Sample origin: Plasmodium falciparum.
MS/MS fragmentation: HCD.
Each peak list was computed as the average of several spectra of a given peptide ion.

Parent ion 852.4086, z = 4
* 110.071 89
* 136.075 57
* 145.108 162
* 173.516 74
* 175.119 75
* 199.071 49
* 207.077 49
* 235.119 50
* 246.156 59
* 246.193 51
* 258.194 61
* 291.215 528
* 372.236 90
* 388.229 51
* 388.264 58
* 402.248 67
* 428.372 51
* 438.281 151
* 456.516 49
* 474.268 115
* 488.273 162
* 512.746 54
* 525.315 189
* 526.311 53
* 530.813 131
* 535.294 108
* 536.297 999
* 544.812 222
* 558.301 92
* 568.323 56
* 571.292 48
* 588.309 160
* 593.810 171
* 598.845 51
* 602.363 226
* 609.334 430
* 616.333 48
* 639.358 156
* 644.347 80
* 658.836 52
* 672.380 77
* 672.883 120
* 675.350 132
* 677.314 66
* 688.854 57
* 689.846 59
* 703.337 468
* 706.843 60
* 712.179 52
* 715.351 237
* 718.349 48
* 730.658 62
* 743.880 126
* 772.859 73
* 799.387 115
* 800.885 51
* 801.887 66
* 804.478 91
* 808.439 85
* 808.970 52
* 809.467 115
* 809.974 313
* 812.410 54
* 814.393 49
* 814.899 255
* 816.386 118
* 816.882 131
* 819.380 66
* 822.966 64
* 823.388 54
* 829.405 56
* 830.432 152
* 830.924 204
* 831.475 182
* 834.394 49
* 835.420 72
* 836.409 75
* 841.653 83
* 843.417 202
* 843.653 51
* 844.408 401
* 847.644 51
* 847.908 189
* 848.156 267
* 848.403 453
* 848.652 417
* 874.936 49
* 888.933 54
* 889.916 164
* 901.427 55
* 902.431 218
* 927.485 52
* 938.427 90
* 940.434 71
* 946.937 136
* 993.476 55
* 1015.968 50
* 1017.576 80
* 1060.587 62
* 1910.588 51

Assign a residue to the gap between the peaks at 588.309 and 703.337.
The gap equals 115.028 and corresponds to aspartate (D), which has a residue mass of 115.027.

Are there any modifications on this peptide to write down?
Yes, the peptide has an iTRAQ 4-plex tag on the N-terminus, an iTRAQ 4-plex tag on K6, carbamidomethylation on C9, an iTRAQ 4-plex tag on K18, carbamidomethylation on C19 and an iTRAQ 4-plex tag on K23.

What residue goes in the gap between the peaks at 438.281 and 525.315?
The gap amounts to 87.034; the matching residue is serine (S) at residue mass 87.032.

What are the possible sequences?
(itraq4)-LNSEDK(itraq4)IEC(cam)HNFSDNEDK(itraq4)C(cam)NSFK(itraq4), firm

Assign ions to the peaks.
imm. H: 110.07
whole tag: 145.11
b1+: 258.19
y1+: 291.22
b2+: 372.24
internal DK(itraq4): 388.23
y2+: 438.28
b6++: 488.27
y3+: 525.32
y3+ iso1: 526.31
y6++: 536.30
b7++: 544.81
b4+: 588.31
y7++: 593.81
b8++: 609.33
y4+: 639.36
a5+: 675.35
y14+++: 677.31
b5+: 703.34
y9-NH3++: 706.84
y9++: 715.35
y15+++: 730.66
y10++: 772.86
y5+: 799.39
b11++: 814.90
y11++: 816.39
y11++ iso1: 816.88
parent-H2O++++: 847.91
parent-NH3++++: 848.16
parent-NH3++++ iso1: 848.40
parent-NH3++++ iso2: 848.65
y12++: 889.92
y13-NH3++: 938.43
y19+++: 940.43
y13++: 946.94